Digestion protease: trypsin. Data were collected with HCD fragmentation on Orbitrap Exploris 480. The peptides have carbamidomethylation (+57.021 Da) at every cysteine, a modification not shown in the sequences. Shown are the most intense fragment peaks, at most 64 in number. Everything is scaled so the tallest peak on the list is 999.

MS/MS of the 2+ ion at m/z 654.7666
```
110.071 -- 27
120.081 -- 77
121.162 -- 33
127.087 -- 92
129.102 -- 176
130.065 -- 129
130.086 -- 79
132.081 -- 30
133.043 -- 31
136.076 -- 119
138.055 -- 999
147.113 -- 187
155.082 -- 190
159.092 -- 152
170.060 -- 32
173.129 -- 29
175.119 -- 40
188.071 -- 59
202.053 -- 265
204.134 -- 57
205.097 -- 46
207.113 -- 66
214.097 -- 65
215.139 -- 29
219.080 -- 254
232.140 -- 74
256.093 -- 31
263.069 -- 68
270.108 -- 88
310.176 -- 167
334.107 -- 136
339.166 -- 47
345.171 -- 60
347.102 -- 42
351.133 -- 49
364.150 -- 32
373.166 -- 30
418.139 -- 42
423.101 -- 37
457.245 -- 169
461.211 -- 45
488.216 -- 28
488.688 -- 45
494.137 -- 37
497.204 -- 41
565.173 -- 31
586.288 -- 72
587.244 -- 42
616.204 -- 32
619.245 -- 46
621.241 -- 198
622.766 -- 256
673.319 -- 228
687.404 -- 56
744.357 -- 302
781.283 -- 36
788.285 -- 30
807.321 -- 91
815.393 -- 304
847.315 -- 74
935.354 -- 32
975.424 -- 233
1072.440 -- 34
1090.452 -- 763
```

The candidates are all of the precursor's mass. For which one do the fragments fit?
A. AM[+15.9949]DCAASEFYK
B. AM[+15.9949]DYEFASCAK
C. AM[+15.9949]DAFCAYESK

Option A. Matched b and y ion counts: 15 for A, 7 for B and 7 for C.

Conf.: firm
Matched peaks: {"y9": 1090.452, "y7": 815.393, "y6": 744.357, "parent-64(2+)": 622.766, "b2": 219.080, "y8": 975.424, "y5": 673.319, "b2-64": 155.082, "y1": 147.113, "y1-18": 129.102, "y3": 457.245, "y2": 310.176, "b3": 334.107, "imm(Y)": 136.076, "b3-64": 270.108, "y1-17": 130.086, "imm(F)": 120.081, "y4": 586.288, "int. M[+15.9949]D": 263.069, "y10(2+)": 619.245, "int. DCA": 347.102, "int. DCAA": 418.139, "y10-64(2+)": 587.244, "int. M[+15.9949]DC": 423.101, "b4": 494.137, "y9-18": 1072.440, "b9-64": 935.354, "int. SEF": 364.150, "b5": 565.173, "imm(C(cam))": 133.043, "b8-64": 788.285, "y8(2+)": 488.216}